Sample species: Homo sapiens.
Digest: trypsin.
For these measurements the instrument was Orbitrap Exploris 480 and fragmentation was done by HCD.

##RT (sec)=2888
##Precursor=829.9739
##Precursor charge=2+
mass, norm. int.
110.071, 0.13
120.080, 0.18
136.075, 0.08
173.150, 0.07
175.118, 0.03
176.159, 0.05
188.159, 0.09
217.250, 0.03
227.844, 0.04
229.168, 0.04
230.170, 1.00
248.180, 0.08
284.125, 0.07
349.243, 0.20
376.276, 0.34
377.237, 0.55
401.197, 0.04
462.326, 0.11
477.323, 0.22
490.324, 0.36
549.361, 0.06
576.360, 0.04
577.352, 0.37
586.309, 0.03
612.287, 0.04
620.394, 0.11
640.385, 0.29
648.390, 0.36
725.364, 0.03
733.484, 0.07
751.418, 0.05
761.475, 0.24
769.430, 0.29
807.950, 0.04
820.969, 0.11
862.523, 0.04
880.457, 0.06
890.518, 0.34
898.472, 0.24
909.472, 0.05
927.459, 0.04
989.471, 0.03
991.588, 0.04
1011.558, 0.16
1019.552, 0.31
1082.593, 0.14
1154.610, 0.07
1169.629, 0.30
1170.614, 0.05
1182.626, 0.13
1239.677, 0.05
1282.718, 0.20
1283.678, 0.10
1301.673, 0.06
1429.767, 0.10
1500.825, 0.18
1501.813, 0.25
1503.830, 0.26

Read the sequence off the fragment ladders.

The uncharged mass of the precursor at m/z 829.9739 (2+) is 1657.933 Da.

The y ladder begins at 19.018 (water plus a proton) and is read from the C-terminus:
y1 376.276: +357.258 = K(+229.16)
y2 477.323: +101.047 = T
y3 640.385: +163.062 = Y
y4 769.430: +129.045 = E
y5 898.472: +129.042 = E
y6 1011.558: +113.086 = L/I
y7 1082.593: +71.035 = A
y8 1169.629: +87.036 = S
y9 1282.718: +113.089 = L/I
Subtract the last y ion from the whole peptide (MH+): 376.22 = F with the terminal +229.16

b fragments, read from the N-terminus, starting with one proton (1.007):
b1 377.237: +376.230 = F with the terminal +229.16
b2 490.324: +113.087 = L/I
b3 577.352: +87.028 = S
b4 648.390: +71.038 = A
b5 761.475: +113.085 = L/I
b6 890.518: +129.043 = E
b7 1019.552: +129.034 = E
b8 1182.626: +163.074 = Y
b9 1283.678: +101.052 = T
What remains between the final b ion and the whole peptide (MH+, less water)? 357.25 = K(+229.16)

Answer: the peptide is (tmt)-FLSALEEYTK(tmt), with calculated mass 1657.933 Da. The steps do not tell L from I, so the letters chosen there are not shown by the ladders.

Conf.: secure
Ion assignments: {"F immonium": 120.08, "Y immonium": 136.08, "whole tag": 230.17, "a(1)": 349.24, "y(1)": 376.28, "b(1)": 377.24, "a(2)": 462.33, "y(2)": 477.32, "b(2)": 490.32, "a(3)": 549.36, "b(3)": 577.35, "a(4)": 620.39, "y(3)": 640.39, "b(4)": 648.39, "a(5)": 733.48, "y(4)-H2O": 751.42, "b(5)": 761.48, "y(4)": 769.43, "precursor-H2O^2": 820.97, "a(6)": 862.52, "y(5)-H2O": 880.46, "b(6)": 890.52, "y(5)": 898.47, "y(6)": 1011.56, "b(7)": 1019.55, "y(7)": 1082.59, "y(8)": 1169.63, "b(8)": 1182.63, "y(9)": 1282.72, "b(9)": 1283.68}